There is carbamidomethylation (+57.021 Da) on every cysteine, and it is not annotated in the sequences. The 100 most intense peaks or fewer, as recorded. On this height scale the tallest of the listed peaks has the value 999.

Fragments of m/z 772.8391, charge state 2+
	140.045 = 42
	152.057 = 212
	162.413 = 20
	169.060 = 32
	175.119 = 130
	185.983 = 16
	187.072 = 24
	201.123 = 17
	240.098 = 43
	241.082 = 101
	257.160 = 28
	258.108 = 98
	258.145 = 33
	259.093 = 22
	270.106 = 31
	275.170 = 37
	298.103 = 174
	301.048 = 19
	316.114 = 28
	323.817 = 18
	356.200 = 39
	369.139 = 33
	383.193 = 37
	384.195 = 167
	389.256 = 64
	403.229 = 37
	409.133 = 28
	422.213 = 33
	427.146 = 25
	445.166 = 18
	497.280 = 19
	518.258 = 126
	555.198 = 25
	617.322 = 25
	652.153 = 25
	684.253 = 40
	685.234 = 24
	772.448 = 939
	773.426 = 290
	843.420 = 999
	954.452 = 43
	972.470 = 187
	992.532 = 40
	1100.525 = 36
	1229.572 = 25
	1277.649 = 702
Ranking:
1) EGEEQEPEVDIDR 0.99
Modifications: none | Monoisotopic mass: 1543.6638 Da | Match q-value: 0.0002 | Organism: Caenorhabditis elegans | Measured neutral mass: 1543.664 Da | Stretches of unproven order: E1-G2, P7-E8, I11-D12
Assigned peaks:
169.060  b2-H2O
175.119  y1
187.072  b2
240.098  internal EQ-H2O
241.082  internal EE-H2O
258.108  internal EQ
259.093  internal EE
298.103  b3-H2O
316.114  b3
403.229  y3
422.213  y7^2+
427.146  b4-H2O
518.258  y4
555.198  b5-H2O
617.322  y5
684.253  b6-H2O
685.234  b6-NH3
843.420  y7
954.452  y8-H2O
972.470  y8
1100.525  y9
1229.572  y10

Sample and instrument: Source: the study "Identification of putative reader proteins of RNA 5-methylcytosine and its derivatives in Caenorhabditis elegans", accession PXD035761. The sample was sourced from Caenorhabditis elegans. Recorded for this sample: material: whole worm lysate, RNA bait pulldown; time: gravid adult; medium: NGM plates with E. coli HB101. Proteins were cut into peptides with trypsin. Measurements were performed with Q Exactive as the instrument. Fragments with a clear isotope pattern were recalculated as singly charged ions.